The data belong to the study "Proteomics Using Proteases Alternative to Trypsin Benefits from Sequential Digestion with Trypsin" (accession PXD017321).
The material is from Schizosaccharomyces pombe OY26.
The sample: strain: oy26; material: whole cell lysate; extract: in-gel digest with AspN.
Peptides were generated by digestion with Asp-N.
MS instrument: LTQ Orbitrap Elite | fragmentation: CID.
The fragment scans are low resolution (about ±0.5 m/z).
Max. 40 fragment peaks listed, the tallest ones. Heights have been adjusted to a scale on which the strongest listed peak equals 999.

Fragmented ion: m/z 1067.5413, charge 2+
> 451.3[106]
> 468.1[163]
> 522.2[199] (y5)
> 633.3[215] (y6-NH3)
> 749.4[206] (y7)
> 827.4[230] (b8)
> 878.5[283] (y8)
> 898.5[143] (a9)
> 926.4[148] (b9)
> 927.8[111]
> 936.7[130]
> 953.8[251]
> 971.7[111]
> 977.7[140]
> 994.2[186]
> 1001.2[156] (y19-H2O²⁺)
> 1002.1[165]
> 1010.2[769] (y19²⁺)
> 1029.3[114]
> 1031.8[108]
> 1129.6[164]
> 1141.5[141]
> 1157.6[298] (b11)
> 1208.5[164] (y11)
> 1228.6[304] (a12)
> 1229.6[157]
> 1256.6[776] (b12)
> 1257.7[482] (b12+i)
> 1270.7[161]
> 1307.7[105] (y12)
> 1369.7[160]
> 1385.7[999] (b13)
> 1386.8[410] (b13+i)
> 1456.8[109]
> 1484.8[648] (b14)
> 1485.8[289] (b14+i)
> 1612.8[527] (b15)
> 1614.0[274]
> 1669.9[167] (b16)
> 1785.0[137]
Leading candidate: DLGGTNLRVC(+57.02)AVEVQGNGKF - 99%
Mods: carbamidomethylation on C10 | Theoretical neutral mass: 2133.0637 Da | Explained intensity: 72% | Backbone bonds with an ion: 9 of 19 | Measured neutral mass: 2133.068 Da | Stretches of unproven order: L2-R8, C10-A11, N17-F20